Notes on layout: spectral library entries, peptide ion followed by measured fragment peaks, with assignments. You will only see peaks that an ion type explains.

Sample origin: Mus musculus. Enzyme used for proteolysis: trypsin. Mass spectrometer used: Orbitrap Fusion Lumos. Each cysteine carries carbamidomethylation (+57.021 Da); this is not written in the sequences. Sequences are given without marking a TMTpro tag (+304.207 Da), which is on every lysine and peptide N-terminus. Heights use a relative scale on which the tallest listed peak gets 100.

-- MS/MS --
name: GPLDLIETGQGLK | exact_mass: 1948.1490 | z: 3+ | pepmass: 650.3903
n	m/z	Relative intensity (%)	Annotation
1	159.076	3	int. TG
2	186.087	4	int. GQ
3	243.133	2	int. IE
4	287.134	3	int. TGQ
5	305.214	13	intact tag
6	326.171	3	int. PLD
7	451.319	74	y1
8	564.403	16	y2
9	572.373	8	b3
10	621.425	29	y3
11	687.398	100	b4
12	731.470	3	y4-H2O
13	749.483	4	y4
14	772.487	4	a5
15	800.482	67	b5
16	806.504	9	y5
17	907.552	4	y6
18	913.566	13	b6
19	1036.593	3	y7
20	1042.608	8	b7
Conf.: very high, 99%

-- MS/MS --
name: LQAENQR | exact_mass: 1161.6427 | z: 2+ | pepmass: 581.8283
n	m/z	Relative intensity (%)	Annotation
1	112.087	13	immonium R-NH3
2	158.092	25	y1-NH3
3	175.119	100	y1
4	286.150	22	y2-NH3
5	303.177	23	y2
6	305.215	30	intact tag
7	329.145	14	int. QAE
8	390.303	17	a1
9	400.193	31	y3-NH3
10	417.220	53	y3
11	418.297	47	b1
12	443.188	12	int. QAEN
13	546.261	13	y4
14	546.356	50	b2
15	589.400	7	a3
16	600.273	9	y5-NH3
17	617.299	16	y5
18	617.393	30	b3
19	718.440	8	a4
20	728.330	12	y6-NH3
21	745.358	18	y6
22	746.435	16	b4
23	860.479	9	b5
Conf.: very high, 99%

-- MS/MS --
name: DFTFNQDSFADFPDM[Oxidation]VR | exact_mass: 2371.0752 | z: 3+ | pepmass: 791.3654
n	m/z	Relative intensity (%)	Annotation
1	120.080	100	immonium F
2	175.118	26	y1
3	274.187	10	y2
4	305.214	24	intact tag
5	357.224	37	y3-CH4SO
6	420.241	52	b1
7	539.314	11	a2
8	567.309	48	b2
9	569.304	48	y5-CH4SO
10	633.301	26	y5
11	640.361	13	a3
12	650.346	34	b3-H2O
13	668.356	96	b3
14	716.371	77	y6-CH4SO
15	780.369	23	y6
16	787.430	16	a4
17	797.413	12	b4-H2O
18	815.424	45	b4
19	831.398	33	y7-CH4SO
20	895.395	13	y7
21	902.433	33	y8-CH4SO
22	929.466	29	b5
23	1049.503	16	y9-CH4SO
24	1136.536	20	y10-CH4SO
25	1241.569	12	b8-H2O
26	1251.562	15	y11-CH4SO
Conf.: very high, 99%

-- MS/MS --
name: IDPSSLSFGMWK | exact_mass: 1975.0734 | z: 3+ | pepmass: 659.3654
n	m/z	Relative intensity (%)	Annotation
1	120.081	34	immonium F
2	159.091	21	immonium W
3	173.128	4	int. SL-CO
4	183.112	3	int. SL-H2O
5	201.123	4	int. SL
6	205.097	3	int. FG
7	207.112	8	int. SF-CO
8	235.107	6	int. SF
9	292.129	8	int. SFG
10	305.214	15	intact tag
11	390.303	8	a1
12	418.298	32	b1
13	451.319	85	y1
14	533.325	100	b2
15	620.372	16	y2-NH3
16	630.376	6	b3
17	637.398	71	y2
18	689.416	4	a4
19	699.398	24	b4-H2O
20	717.409	29	b4
21	768.434	13	y3
22	776.446	6	a5
23	786.430	65	b5-H2O
24	804.441	43	b5
25	825.459	29	y4
26	889.530	4	a6
27	899.514	11	b6-H2O
28	917.524	11	b6
29	972.528	7	y5
30	986.545	40	b7-H2O
31	1004.556	19	b7
32	1059.558	4	y6
33	1133.616	3	b8-H2O
34	1208.645	10	b9
Conf.: very high, 99%

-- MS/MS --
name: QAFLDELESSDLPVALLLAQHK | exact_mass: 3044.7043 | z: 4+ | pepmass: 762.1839
n	m/z	Relative intensity (%)	Annotation
1	120.080	22	immonium F
2	169.133	10	int. PV-CO
3	197.128	10	int. PV
4	199.071	4	int. ES-H2O
5	215.139	7	int. EL-CO
6	217.082	4	int. ES
7	229.118	11	int. LD
8	243.134	8	int. EL
9	245.076	21	int. DE
10	268.165	24	int. PVA
11	272.087	6	int. SSD-H2O
12	290.098	8	int. SSD
13	298.212	5	int. ALL
14	305.214	11	intact tag
15	358.160	9	int. LDE
16	376.186	6	int. FLD
17	381.249	21	int. LPVA
18	433.272	30	b1
19	451.319	45	y1
20	476.315	4	a2
21	494.333	15	int. PVALL
22	504.310	62	b2
23	588.378	49	y2
24	607.417	7	int. PVALLL
25	623.383	16	a3
26	651.378	100	b3
27	699.412	8	y3-NH3
28	716.436	15	y3
29	764.462	46	b4
30	787.473	41	y4
31	802.498	17	y12-H2O++
32	879.488	68	b5
33	900.557	39	y5
34	980.539	10	a6
35	1008.530	94	b6
36	1013.641	26	y6
37	1121.613	10	b7
38	1126.724	18	y7
39	1197.761	22	y8
40	1393.883	52	y10
41	1506.967	7	y11
42	1621.994	5	y12
43	1796.056	5	y14
Conf.: very high, 99%